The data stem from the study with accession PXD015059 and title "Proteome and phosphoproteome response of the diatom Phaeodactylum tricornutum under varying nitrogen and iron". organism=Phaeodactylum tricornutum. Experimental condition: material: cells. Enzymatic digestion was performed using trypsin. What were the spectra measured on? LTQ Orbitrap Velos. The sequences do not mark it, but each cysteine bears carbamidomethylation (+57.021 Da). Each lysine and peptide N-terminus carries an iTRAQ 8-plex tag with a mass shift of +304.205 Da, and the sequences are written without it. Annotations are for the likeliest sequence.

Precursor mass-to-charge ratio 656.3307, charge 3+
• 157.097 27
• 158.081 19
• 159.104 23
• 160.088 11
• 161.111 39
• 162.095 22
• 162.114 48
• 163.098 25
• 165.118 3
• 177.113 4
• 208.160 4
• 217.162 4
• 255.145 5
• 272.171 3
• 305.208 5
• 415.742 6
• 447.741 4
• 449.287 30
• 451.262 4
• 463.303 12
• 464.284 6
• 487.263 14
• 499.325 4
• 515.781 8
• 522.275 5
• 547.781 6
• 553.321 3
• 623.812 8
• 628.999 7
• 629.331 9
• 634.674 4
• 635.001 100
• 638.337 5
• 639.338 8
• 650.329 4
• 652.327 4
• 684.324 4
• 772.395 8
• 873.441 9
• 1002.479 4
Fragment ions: 272.171 y2 | 487.263 y5 | 772.395 y8 | 873.441 y9 | 1002.479 y10 | 447.741 b5(2+) | 547.781 b7(2+) | 684.324 b10(2+) | 255.145 y2-17 | 635.001 parent-64(3+) | 650.329 parent-18(3+)
Best match: RM[Oxidation]GTQAQ[Deamidated]TDGIGSAPR, fairly high, 85%
Mass error: -7.2 ppm
Matched intensity: 31%
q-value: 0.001
Protein's organism: Phaeodactylum tricornutum
Precursor neutral mass: 1965.970 Da